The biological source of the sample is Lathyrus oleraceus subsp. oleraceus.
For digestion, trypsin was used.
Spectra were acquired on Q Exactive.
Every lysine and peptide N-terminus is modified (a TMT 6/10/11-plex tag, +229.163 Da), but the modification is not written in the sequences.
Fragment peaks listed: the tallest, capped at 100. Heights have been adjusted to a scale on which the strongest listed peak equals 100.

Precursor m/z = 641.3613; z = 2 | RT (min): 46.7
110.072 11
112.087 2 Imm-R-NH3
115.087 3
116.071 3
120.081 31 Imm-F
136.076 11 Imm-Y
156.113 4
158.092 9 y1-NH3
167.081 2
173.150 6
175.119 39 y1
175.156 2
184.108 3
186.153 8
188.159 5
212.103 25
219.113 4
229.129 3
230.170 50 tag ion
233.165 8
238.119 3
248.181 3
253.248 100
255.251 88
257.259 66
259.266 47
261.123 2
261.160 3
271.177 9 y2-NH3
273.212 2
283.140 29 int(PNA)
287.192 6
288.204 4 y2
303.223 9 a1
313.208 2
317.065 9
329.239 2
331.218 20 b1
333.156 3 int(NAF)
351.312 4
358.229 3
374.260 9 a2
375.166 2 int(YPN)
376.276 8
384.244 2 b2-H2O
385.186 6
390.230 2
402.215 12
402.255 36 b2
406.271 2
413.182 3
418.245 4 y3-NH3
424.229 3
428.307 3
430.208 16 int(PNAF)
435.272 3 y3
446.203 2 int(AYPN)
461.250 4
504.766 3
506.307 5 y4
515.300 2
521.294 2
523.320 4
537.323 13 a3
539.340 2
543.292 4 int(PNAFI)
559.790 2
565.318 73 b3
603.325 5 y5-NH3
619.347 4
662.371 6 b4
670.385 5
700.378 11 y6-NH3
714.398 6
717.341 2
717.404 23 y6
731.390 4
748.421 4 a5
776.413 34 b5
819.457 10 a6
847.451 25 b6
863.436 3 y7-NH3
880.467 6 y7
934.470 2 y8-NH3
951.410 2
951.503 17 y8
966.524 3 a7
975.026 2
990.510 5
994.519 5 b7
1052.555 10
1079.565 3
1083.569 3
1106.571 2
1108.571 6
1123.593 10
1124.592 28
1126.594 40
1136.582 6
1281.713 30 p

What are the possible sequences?
TAYPNAFIR (prob. 0.99)